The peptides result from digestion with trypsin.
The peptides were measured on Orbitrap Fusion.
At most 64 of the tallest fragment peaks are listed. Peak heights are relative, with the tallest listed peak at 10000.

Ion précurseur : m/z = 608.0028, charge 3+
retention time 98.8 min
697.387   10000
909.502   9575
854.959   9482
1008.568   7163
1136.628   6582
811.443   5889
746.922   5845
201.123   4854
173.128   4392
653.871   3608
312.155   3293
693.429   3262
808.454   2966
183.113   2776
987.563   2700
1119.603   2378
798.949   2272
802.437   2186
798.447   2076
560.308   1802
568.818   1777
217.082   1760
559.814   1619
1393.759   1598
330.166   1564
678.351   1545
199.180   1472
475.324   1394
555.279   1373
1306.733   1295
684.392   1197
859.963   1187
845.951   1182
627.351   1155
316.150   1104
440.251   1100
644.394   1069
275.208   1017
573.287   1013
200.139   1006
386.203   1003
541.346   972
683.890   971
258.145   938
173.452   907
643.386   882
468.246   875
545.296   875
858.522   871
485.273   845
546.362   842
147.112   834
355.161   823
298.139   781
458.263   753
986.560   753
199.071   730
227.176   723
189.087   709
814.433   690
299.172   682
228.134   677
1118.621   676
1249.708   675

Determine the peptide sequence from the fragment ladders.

The neutral mass of the precursor (m/z 608.0028, 3+) is 1820.987 Da.

The y ladder begins at 19.018 (water plus a proton) and is read from the C-terminus:
y1 147.112: +128.094 = K
y2 275.208: +128.096 = K
y4 475.324: +200.116 = a gap (could be L/I + S, or T + V, in either order)
y5 546.362: +71.038 = A
y6 693.429: +147.067 = F
y7 808.454: +115.025 = D
y8 909.502: +101.048 = T
y9 1008.568: +99.066 = V
y10 1136.628: +128.060 = Q
y11 1249.708: +113.080 = L/I
y12 1306.733: +57.025 = G
y13 1393.759: +87.026 = S
Going from the last y ion to the whole peptide (MH+): 428.23 = an unresolved gap

b series, read from the N-terminus, beginning at a proton (1.007):
b2 201.123: +200.116 = a gap (could be L/I + S, or T + V, in either order)
b3 330.166: +129.043 = E
b? 573.287: +243.121 = a gap (could be D + K, or R + S, in either order)
b? 814.433: +241.146 = a gap (could be L/I + Q, in either order)

Across the two ladders, b 330.166 to the complement of y 1393.759: 99.08 = V

Result: [gap 200.116]EVSGLQVTDFA[gap 200.116]KK, incomplete where a mass is shown. Read L as L or I.

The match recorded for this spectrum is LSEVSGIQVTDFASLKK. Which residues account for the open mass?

200.116: LS, 200.116 by calculation
200.116: SL, 200.116 by calculation
Total: 1820.988 Da calculated, 1820.987 Da from the precursor.

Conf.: confident
Assignments:
147.112  y1
275.208  y2
475.324  y4
546.362  y5
693.429  y6
808.454  y7
909.502  y8
1008.568  y9
1136.628  y10
568.818  y10++
1249.708  y11
1306.733  y12
653.871  y12++
1393.759  y13
697.387  y13++
746.922  y14++
811.443  y15++
854.959  y16++
201.123  b2
330.166  b3
573.287  b6
814.433  b8
1118.621  y10-H2O
1119.603  y10-NH3
559.814  y10-H2O++
560.308  y10-NH3++
802.437  y15-H2O++
845.951  y16-H2O++
183.113  b2-H2O
312.155  b3-H2O
555.279  b6-H2O
173.128  a2
545.296  a6
189.087  internal-SE-CO
199.071  internal-SE-H2O
200.139  internal-QV-CO
217.082  internal-SE
228.134  internal-QV
258.145  internal-SGI
298.139  internal-SEV-H2O
299.172  internal-GIQ
316.150  internal-SEV
386.203  internal-SGIQ